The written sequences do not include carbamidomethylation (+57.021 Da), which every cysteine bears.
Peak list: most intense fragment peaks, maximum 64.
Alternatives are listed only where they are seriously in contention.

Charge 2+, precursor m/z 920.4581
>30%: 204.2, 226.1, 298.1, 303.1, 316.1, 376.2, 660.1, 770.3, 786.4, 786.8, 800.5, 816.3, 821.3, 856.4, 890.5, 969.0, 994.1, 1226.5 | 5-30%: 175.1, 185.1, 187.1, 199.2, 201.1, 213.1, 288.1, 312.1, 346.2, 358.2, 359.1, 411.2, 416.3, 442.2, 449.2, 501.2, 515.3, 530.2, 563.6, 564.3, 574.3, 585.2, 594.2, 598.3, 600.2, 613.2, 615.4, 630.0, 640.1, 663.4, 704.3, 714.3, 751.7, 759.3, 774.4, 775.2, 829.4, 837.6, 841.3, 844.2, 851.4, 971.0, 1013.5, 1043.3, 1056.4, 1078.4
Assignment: VTDASTM[Oxidation]EVVEM[Oxidation]VLVGK
Certainty: 0.99
Modifications: oxidation on M7 and oxidation on M12
Calculated mass: 1838.9006 Da
Cleavages seen: 8 of 16
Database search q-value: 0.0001
Protein: Acetylglutamate kinase (argB, Q116Q9)
Location: 95-111
Order taken from the database: V1-T2, A4-E8, V10-M12, G16-K17
Peak labels:
ion	m/z
y2-NH3	187.1
b2	201.1
y2	204.2
a3	288.1
b3-H2O	298.1
y3	303.1
b3	316.1
a4	359.1
y4	416.3
y5	515.3
b7-H2O	704.3
y7-NH3	774.4
b8	851.4
y8	890.5

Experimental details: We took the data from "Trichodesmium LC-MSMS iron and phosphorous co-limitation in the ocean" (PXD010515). Species sampled: Trichodesmium erythraeum IMS101. The protease here was trypsin. The data come from Orbitrap Fusion. Fragment tolerance: 0.5 m/z.